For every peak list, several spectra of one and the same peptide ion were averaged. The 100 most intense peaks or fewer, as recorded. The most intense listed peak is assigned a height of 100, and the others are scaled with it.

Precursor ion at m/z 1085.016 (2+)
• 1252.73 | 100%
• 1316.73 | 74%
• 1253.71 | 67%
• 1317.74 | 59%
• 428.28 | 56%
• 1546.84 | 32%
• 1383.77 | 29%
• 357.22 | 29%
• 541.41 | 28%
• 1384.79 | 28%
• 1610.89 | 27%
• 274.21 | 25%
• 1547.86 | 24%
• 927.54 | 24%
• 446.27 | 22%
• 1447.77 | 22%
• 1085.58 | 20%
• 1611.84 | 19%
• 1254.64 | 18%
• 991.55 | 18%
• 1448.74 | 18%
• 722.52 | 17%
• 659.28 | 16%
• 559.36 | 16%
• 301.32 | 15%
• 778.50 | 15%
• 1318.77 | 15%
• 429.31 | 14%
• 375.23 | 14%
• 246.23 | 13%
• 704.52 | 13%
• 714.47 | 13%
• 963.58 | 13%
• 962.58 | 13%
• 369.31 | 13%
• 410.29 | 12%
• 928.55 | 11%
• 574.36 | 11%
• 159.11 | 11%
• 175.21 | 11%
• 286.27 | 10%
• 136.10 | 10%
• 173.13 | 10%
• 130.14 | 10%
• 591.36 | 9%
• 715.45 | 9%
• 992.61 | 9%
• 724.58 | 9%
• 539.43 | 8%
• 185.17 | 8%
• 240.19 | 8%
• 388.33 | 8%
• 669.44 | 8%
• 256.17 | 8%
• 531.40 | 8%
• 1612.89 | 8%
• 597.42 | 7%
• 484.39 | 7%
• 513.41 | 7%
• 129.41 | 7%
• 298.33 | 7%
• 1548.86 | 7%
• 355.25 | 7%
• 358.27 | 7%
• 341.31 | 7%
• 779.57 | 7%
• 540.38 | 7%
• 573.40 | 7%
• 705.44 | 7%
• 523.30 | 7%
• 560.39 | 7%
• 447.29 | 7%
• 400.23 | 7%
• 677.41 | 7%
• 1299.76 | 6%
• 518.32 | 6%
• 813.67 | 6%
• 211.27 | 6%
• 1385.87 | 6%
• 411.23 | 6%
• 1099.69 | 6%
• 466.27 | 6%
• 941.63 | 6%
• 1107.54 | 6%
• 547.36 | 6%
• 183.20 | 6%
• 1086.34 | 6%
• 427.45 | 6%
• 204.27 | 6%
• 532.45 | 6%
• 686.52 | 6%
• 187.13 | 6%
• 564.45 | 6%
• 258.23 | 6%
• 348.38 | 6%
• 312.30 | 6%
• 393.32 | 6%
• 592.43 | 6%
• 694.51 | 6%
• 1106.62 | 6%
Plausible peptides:
- SWTAIYMPLDNVGM(ox)WNVR (prob. 95%)
Modifications: oxidation on M14 | Share of listed intensity explained: 43% | Backbone bonds with an ion: 11 of 17 | Residues whose order the peaks leave open: S1-T3, P8-L9, N11-V12, G13-M14, N16-V17
Fragment matches: imm Y 136.10, imm W 159.11, y1 175.21, a2 246.23, b2-H2O 256.17, b2 or y2 274.21, b3-H2O 357.22, b3-H2O iso1 358.27, b3 375.23, y3 388.33, b4-H2O 428.28, b4-H2O iso1 429.31, b4 446.27, b4 iso1 447.29, a5 531.40, b5-H2O 541.41, b5 559.36, b5 iso1 560.39, y4 574.36, a6 694.51, b6-H2O or y5-NH3 704.52, b6 722.52, y12++ 724.58, y6 778.50, y6 iso1 779.57, y8 991.55, y8 iso1 992.61, y9 1106.62, y11-NH3 1299.76, y11 1316.73, y11 iso1 1317.74, y12 1447.77, y13 1610.89, y13 iso1 1611.84

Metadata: Source species: Zea mays. Fragmentation = HCD. Fragments were measured at unit resolution, so match them within 0.5 m/z.